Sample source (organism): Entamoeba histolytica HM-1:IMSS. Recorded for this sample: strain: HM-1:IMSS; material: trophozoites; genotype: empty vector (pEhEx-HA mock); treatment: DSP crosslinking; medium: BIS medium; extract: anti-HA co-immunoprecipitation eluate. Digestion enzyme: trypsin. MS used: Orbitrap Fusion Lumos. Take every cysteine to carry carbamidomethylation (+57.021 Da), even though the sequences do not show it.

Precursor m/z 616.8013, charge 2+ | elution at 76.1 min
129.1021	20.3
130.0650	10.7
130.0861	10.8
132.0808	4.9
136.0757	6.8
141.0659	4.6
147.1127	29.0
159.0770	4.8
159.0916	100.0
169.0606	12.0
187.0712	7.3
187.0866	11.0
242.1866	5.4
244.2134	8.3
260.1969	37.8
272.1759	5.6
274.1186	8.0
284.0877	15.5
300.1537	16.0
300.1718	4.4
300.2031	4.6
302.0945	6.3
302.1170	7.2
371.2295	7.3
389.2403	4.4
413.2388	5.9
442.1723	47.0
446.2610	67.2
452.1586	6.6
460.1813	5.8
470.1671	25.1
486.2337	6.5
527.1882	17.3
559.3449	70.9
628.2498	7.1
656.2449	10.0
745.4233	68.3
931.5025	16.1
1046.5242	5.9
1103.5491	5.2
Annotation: y(1)-18 (129.1021), y(1)-17 (130.0861), y(1) (147.1127), a(2) (159.0770), immonium W (159.0916), b(2)-18 (169.0606), b(2) (187.0712), y(2)-18 (242.1866), y(2) (260.1969), int(WL-28) (272.1759), b(3)-18 (284.0877), int(LGE) (300.1537), int(WL) (300.1718), b(3) (302.0945), y(3)-18 (371.2295), y(3) (389.2403), int(LGEL) (413.2388), y(4) (446.2610), b(4)-18 (470.1671), int(WLGE) (486.2337), y(5) (559.3449), b(5)-18 (656.2449), y(6) (745.4233), y(7) (931.5025), y(8) (1046.5242), y(9) (1103.5491)
Putative peptide: EGDWWLGELK
Match confidence: 0.99
Mods: none
Formula: C58H81N13O17
Calculated mass: 1231.5873 Da
Protein: SH3 domain protein (EHI_187770, C4M9I2)
Protein positions: 336-345
Neutral mass: 1231.588 Da
Residues whose order the peaks leave open: none